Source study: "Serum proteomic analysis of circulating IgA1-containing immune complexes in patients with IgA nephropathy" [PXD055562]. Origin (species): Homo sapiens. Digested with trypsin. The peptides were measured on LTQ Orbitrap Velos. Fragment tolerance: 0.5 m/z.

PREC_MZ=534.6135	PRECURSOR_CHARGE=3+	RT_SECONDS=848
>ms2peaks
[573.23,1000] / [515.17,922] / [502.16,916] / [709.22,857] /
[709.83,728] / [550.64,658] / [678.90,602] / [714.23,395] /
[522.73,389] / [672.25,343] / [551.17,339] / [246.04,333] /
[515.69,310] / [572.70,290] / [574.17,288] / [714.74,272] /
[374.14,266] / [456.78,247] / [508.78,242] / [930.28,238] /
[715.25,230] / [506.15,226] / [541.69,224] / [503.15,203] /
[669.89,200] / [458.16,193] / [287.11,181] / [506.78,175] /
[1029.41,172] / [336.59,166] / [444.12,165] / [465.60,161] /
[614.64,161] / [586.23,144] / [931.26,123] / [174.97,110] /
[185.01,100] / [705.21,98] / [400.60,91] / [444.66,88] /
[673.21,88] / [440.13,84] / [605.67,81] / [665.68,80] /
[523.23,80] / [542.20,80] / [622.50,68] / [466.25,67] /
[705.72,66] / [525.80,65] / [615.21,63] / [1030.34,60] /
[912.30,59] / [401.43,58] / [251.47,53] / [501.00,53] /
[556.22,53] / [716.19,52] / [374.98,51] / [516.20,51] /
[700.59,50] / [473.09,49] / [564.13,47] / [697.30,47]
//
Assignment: IDEKSLDESKNPAR
Posterior probability: 0.40
Precursor neutral mass: 1600.819 Da
Peak assignments:
- y(1), 174.97
- y(2), 246.04
- b(5)++, 287.11
- y(6)++, 336.59
- y(4)-NH3, 440.13
- b(8)-H2O++, 456.78
- a(4), 458.16
- b(8)++, 465.60
- y(9)-H2O++, 506.15
- y(9)++, 515.17
- b(5)-NH3, 556.22
- b(10)-H2O++, 564.13
- b(5) or b(10)++, 573.23
- b(12)-H2O++, 669.89
- y(6), 672.25
- y(6) isotope, 673.21
- b(12)++, 678.90
- b(13)-H2O++, 705.21
- b(13)++, 714.23
- b(8)-H2O, 912.30
- b(8), 930.28
- b(8) isotope, 931.26
- y(9), 1029.41
- y(9) isotope, 1030.34